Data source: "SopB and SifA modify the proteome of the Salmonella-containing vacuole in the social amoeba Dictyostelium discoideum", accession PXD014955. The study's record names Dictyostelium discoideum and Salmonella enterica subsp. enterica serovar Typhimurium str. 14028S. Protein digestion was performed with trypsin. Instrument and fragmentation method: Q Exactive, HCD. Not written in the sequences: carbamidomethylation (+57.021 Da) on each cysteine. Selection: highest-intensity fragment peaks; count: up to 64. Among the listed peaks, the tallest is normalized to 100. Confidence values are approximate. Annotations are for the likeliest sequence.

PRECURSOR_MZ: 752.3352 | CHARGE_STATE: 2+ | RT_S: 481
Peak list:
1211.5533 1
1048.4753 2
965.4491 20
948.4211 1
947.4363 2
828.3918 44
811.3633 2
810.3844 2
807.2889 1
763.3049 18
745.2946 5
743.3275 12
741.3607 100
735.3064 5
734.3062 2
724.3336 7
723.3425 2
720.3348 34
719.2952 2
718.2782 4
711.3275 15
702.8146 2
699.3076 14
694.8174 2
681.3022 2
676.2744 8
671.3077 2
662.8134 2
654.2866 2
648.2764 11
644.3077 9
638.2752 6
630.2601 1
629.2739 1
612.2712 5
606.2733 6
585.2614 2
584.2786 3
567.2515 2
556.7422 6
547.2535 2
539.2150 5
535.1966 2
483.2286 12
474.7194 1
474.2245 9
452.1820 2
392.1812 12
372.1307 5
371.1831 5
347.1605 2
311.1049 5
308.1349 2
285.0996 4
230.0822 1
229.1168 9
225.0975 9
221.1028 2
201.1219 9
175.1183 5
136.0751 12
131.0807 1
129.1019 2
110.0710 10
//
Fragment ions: 110.0710 is imm. H | 136.0751 is imm. Y | 175.1183 is y1 | 201.1219 is a2 | 225.0975 is internal HS | 229.1168 is b2 | 285.0996 is internal M(ox)H | 311.1049 is internal YM(ox) | 371.1831 is y7²⁺ | 372.1307 is internal M(ox)HS | 392.1812 is b3 | 474.2245 is y9-H2O²⁺ | 474.7194 is y9-NH3²⁺ | 483.2286 is y9²⁺ | 535.1966 is internal YM(ox)HS | 539.2150 is b4 | 547.2535 is y5 | 556.7422 is y10²⁺ | 567.2515 is internal PPGSNN | 612.2712 is b5-CH4SO | 629.2739 is y11-H2O²⁺ | 638.2752 is y11²⁺ | 644.3077 is y6 | 648.2764 is a5 | 676.2744 is b5 | 694.8174 is y12²⁺ | 699.3076 is b6-CH4SO | 720.3348 is precursor-CH4SO²⁺ | 723.3425 is y7-H2O | 724.3336 is y7-NH3 | 735.3064 is a6 | 741.3607 is y7 | 743.3275 is precursor-H2O²⁺ | 745.2946 is b6-H2O | 763.3049 is b6 | 810.3844 is y8-H2O | 811.3633 is y8-NH3 | 828.3918 is y8 | 947.4363 is y9-H2O | 948.4211 is y9-NH3 | 965.4491 is y9 | 1211.5533 is y11-CH4SO
Peptide candidates:
#1 DIYM(ox)HSPPGSNNR: 99%
Mods: oxidation on M4 | Elemental formula: C62H94N20O22S | Precursor mass error: -0.9 ppm | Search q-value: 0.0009 | Neutral mass: 1502.656 Da | Specificity: one end was not made by the enzyme | Order taken from the database: G9-N12